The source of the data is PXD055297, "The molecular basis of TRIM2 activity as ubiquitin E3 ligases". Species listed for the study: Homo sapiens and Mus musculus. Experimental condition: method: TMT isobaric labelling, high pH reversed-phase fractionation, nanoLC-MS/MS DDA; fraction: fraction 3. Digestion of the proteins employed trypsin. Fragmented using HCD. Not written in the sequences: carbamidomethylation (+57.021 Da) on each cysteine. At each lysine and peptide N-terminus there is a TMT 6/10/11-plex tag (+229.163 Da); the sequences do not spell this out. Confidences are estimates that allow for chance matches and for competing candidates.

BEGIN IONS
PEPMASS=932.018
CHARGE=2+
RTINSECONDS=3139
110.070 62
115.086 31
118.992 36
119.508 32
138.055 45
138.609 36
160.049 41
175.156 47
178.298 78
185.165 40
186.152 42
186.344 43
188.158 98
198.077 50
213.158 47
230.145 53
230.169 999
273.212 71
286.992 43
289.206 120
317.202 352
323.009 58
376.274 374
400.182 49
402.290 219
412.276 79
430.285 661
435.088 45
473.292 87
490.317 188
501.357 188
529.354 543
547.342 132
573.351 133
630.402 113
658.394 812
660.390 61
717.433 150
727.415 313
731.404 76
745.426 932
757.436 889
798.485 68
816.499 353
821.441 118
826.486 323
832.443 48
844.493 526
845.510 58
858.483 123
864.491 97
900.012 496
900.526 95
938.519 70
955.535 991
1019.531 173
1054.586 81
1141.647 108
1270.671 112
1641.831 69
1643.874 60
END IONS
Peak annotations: 185.165: internal-LV-CO, 213.158: internal-LV, 230.169: whole tag, 289.206: a(1), 317.202: b(1), 376.274: y(1), 402.290: a(2), 412.276: b(2)-H2O, 430.285: b(2), 473.292: y(2)-NH3, 490.317: y(2), 501.357: a(3), 529.354: b(3), 573.351: y(3)-CH4SO, 630.402: a(4), 658.394: b(4), 660.390: y(4)-CH4SO, 717.433: a(5), 727.415: b(5)-H2O, 745.426: b(5), 757.436: y(5)-CH4SO, 816.499: a(6), 821.441: y(5), 826.486: b(6)-H2O, 844.493: b(6), 858.483: y(6)-CH4SO, 900.012: prec-CH4SO²⁺, 955.535: y(7)-CH4SO, 1019.531: y(7), 1270.671: y(10)-CH4SO
Candidate: SLVESVPTPSM(ox)NK (0.99)
Modified residues: oxidation on M11; Formula: C75[13C]8H141N17[15N]2O26S; Explained intensity: 85%; Backbone bonds with an ion: 9 of 12; Organism: Mus musculus; Precursor neutral mass: 1862.021 Da; Residues whose order the peaks leave open: P7-T8, P9-M11